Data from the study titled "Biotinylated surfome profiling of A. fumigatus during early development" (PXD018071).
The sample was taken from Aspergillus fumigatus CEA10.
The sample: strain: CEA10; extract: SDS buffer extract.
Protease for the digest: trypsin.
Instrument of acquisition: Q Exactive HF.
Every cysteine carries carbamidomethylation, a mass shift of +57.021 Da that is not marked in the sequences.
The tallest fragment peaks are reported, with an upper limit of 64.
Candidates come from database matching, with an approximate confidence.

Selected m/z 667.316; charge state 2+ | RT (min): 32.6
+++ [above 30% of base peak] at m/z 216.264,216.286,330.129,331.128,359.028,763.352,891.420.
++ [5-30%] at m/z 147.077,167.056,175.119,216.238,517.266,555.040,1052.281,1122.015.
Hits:
* VDDLQESDVGTR: 0.90
Mods: none
Calculated mass: 1332.6157 Da
Bonds covered: 4 of 11
Species: Aspergillus fumigatus
Measured neutral mass: 1332.617 Da
Stretches of unproven order: V1-D3, E6-T11
Assigned peaks: y1 at 175.119, b3 at 330.129, y7 at 763.352, y8 at 891.420